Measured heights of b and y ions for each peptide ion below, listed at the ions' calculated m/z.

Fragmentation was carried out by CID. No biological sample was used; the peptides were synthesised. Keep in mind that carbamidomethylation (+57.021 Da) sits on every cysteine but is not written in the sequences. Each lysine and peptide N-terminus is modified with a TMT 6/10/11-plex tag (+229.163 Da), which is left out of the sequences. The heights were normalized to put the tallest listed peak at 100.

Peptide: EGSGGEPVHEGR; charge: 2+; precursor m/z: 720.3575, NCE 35
peak 232.14 16 (y2)
peak 359.21 20 (b1)
peak 361.18 5 (y3)
peak 416.23 6 (b2)
peak 498.24 11 (y4)
peak 503.27 11 (b3)
peak 540.27 18 (b9++)
peak 541.25 3 (y11++)
peak 560.29 10 (b4)
peak 597.31 2 (y5)
peak 604.79 26 (b10++)
peak 617.31 22 (b5)
peak 633.30 13 (b11++)
peak 694.36 100 (y6)
peak 746.35 94 (b6)
peak 823.41 3 (y7)
peak 843.40 6 (b7)
peak 880.43 7 (y8)
peak 937.45 15 (y9)
peak 942.47 42 (b8)
peak 1024.48 8 (y10)
peak 1079.53 13 (b9)
peak 1081.50 33 (y11)
peak 1208.57 28 (b10)
peak 1265.60 8 (b11)

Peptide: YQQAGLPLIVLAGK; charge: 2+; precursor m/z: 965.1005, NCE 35
peak 376.28 7 (y1)
peak 393.23 9 (b1)
peak 433.30 19 (y2)
peak 504.33 19 (y3)
peak 520.36 1 (y8++)
peak 521.29 14 (b2)
peak 617.42 26 (y4)
peak 649.35 23 (b3)
peak 716.49 24 (y5)
peak 720.39 23 (b4)
peak 777.41 40 (b5)
peak 829.57 13 (y6)
peak 890.49 96 (b6)
peak 942.65 7 (y7)
peak 987.55 2 (b7)
peak 1039.71 100 (y8)
peak 1100.63 16 (b8)
peak 1152.79 7 (y9)
peak 1209.81 28 (y10)
peak 1213.71 17 (b9)
peak 1280.85 18 (y11)
peak 1312.78 18 (b10)
peak 1408.91 11 (y12)
peak 1425.87 13 (b11)
peak 1496.90 12 (b12)
peak 1536.97 9 (y13)
peak 1553.93 4 (b13)

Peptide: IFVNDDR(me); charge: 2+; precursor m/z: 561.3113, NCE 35
peak 189.13 16 (y1)
peak 304.16 53 (y2)
peak 343.25 9 (b1)
peak 490.32 6 (b2)
peak 533.23 7 (y4)
peak 589.39 5 (b3)
peak 632.30 4 (y5)
peak 703.43 4 (b4)
peak 779.37 17 (y6)
peak 818.46 100 (b5)
peak 933.49 36 (b6)

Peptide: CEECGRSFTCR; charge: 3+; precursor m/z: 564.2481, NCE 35
peak 175.12 7 (y1)
peak 335.15 3 (y2)
peak 390.20 7 (b1)
peak 413.70 2 (y6++)
peak 436.20 12 (y3)
peak 442.21 4 (y7++)
peak 511.22 100 (b6++)
peak 519.24 24 (b2)
peak 522.23 66 (y8++)
peak 554.74 28 (b7++)
peak 583.27 13 (y4)
peak 586.75 31 (y9++)
peak 628.27 12 (b8++)
peak 648.29 30 (b3)
peak 651.27 8 (y10++)
peak 670.30 37 (y5)
peak 678.80 19 (b9++)
peak 758.81 39 (b10++)
peak 808.32 6 (b4)
peak 865.34 3 (b5)
peak 883.42 1 (y7)

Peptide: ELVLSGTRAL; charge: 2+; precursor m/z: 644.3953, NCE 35
peak 203.14 1 (y2)
peak 359.24 58 (y3)
peak 460.29 3 (y4)
peak 465.29 3 (y9++)
peak 472.30 57 (b2)
peak 517.31 18 (y5)
peak 543.33 100 (b8++)
peak 571.37 85 (b3)
peak 578.85 22 (b9++)
peak 604.34 39 (y6)
peak 684.45 69 (b4)
peak 717.43 60 (y7)
peak 771.48 37 (b5)
peak 816.49 52 (y8)
peak 828.50 15 (b6)
peak 929.58 76 (y9)

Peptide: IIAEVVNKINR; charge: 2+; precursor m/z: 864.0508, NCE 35
peak 289.16 3 (y2)
peak 343.25 52 (b1)
peak 402.25 9 (y3)
peak 437.28 1 (y5++)
peak 456.34 45 (b2)
peak 527.38 42 (b3)
peak 536.35 11 (y7++)
peak 600.87 3 (y8++)
peak 636.39 11 (y9++)
peak 656.42 63 (b4)
peak 663.43 17 (b8++)
peak 692.93 18 (y10++)
peak 719.97 38 (b9++)
peak 755.49 43 (b5)
peak 759.50 22 (y4)
peak 776.99 44 (b10++)
peak 854.55 100 (b6)
peak 873.55 24 (y5)
peak 968.60 10 (b7)
peak 972.62 48 (y6)
peak 1071.68 63 (y7)
peak 1200.73 50 (y8)
peak 1271.76 82 (y9)
peak 1325.86 12 (b8)
peak 1384.85 97 (y10)
peak 1438.94 9 (b9)
peak 1552.98 31 (b10)

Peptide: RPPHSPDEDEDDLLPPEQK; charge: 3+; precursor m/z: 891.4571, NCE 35
peak 359.22 2 (b4++)
peak 365.72 3 (y4++)
peak 376.28 6 (y1)
peak 386.27 5 (b1)
peak 402.74 2 (b5++)
peak 414.24 23 (y5++)
peak 470.79 2 (y6++)
peak 504.33 5 (y2)
peak 508.78 17 (b7++)
peak 573.30 4 (b8++)
peak 584.84 2 (y8++)
peak 630.81 20 (b9++)
peak 633.38 5 (y3)
peak 695.33 4 (b10++)
peak 706.88 3 (y10++)
peak 717.44 2 (b4)
peak 730.43 10 (y4)
peak 752.85 21 (b11++)
peak 804.47 5 (b5)
peak 810.36 30 (b12++)
peak 827.48 100 (y5)
peak 828.91 24 (y12++)
peak 866.90 21 (b13++)
peak 923.44 66 (b14++)
peak 934.95 1 (y14++)
peak 940.57 6 (y6)
peak 971.97 7 (b15++)
peak 1016.55 2 (b7)
peak 1047.00 3 (y16++)
peak 1053.65 8 (y7)
peak 1085.02 4 (b17++)
peak 1144.05 5 (y18++)
peak 1145.59 2 (b8)
peak 1149.05 4 (b18++)
peak 1168.68 6 (y8)
peak 1260.62 4 (b9)
peak 1283.70 5 (y9)
peak 1412.75 3 (y10)
peak 1845.88 11 (b14)

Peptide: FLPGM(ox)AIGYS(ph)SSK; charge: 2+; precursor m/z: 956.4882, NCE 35
peak 376.28 20 (y1)
peak 377.24 13 (b1)
peak 463.31 2 (y2)
peak 469.22 1 (y6++)
peak 490.32 21 (b2)
peak 550.34 6 (y3)
peak 561.28 1 (y8++)
peak 587.38 3 (b3)
peak 634.79 1 (y9++)
peak 644.40 3 (b4)
peak 663.30 2 (y10++)
peak 711.83 2 (y11++)
peak 717.34 2 (y4)
peak 791.43 9 (b5)
peak 862.47 100 (b6)
peak 880.40 4 (y5)
peak 937.42 6 (y6)
peak 975.55 5 (b7)
peak 1032.57 2 (b8)
peak 1050.51 2 (y7)
peak 1121.54 2 (y8)
peak 1195.64 3 (b9)
peak 1325.60 8 (y10)
peak 1422.65 7 (y11)
peak 1535.74 6 (y12)
peak 1536.70 6 (b12)

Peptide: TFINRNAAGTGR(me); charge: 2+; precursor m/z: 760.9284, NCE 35
peak 246.16 6 (y2)
peak 273.65 7 (y6++)
peak 330.67 13 (y7++)
peak 331.22 43 (b1)
peak 347.20 5 (y3)
peak 404.23 23 (y4)
peak 408.73 7 (y8++)
peak 465.75 4 (y9++)
peak 475.26 34 (y5)
peak 478.29 62 (b2)
peak 488.28 16 (b6++)
peak 522.29 13 (y10++)
peak 523.80 10 (b7++)
peak 546.30 55 (y6)
peak 559.32 40 (b8++)
peak 587.83 25 (b9++)
peak 591.37 61 (b3)
peak 595.82 48 (y11++)
peak 638.35 65 (b10++)
peak 660.34 100 (y7)
peak 666.86 79 (b11++)
peak 705.41 83 (b4)
peak 816.44 18 (y8)
peak 861.51 54 (b5)
peak 930.49 17 (y9)
peak 975.56 39 (b6)
peak 1043.57 13 (y10)
peak 1046.59 19 (b7)
peak 1117.63 49 (b8)
peak 1174.65 37 (b9)
peak 1190.64 8 (y11)
peak 1275.70 27 (b10)
peak 1332.72 97 (b11)

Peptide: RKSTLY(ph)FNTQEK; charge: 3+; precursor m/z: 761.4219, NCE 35
peak 372.27 6 (b2++)
peak 376.28 20 (y1)
peak 386.27 4 (b1)
peak 415.78 7 (b3++)
peak 424.74 3 (y5++)
peak 466.31 7 (b4++)
peak 505.32 11 (y2)
peak 522.85 8 (b5++)
peak 619.79 1 (y7++)
peak 633.38 9 (y3)
peak 644.36 15 (b6++)
peak 676.33 9 (y8++)
peak 717.90 39 (b7++)
peak 726.85 11 (y9++)
peak 734.42 100 (y4)
peak 743.53 45 (b2)
peak 770.37 1 (y10++)
peak 774.92 10 (b8++)
peak 825.44 5 (b9++)
peak 830.56 3 (b3)
peak 848.47 8 (y5)
peak 889.47 8 (b10++)
peak 931.61 3 (b4)
peak 949.00 5 (y11++)
peak 954.00 16 (b11++)
peak 995.54 12 (y6)
peak 1044.69 3 (b5)
peak 1238.57 2 (y7)
peak 1351.65 2 (y8)

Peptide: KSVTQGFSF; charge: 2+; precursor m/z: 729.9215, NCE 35
peak 253.12 2 (y2)
peak 437.79 9 (b4++)
peak 501.82 34 (b5++)
peak 530.33 77 (b6++)
peak 585.27 2 (y5)
peak 587.43 9 (b1)
peak 603.87 100 (b7++)
peak 647.38 67 (b8++)
peak 674.46 5 (b2)
peak 686.31 3 (y6)
peak 773.53 10 (b3)
peak 874.58 10 (b4)
peak 1002.63 8 (b5)
peak 1059.66 6 (b6)
peak 1206.72 4 (b7)

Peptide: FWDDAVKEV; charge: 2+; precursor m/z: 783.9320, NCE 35
peak 377.24 17 (b1)
peak 563.32 13 (b2)
peak 604.39 24 (y3)
peak 660.87 55 (b7++)
peak 678.34 93 (b3)
peak 703.46 14 (y4)
peak 725.39 100 (b8++)
peak 774.49 84 (y5)
peak 793.37 69 (b4)
peak 864.41 13 (b5)
peak 889.52 77 (y6)
peak 963.48 16 (b6)
peak 1004.55 17 (y7)
peak 1190.63 27 (y8)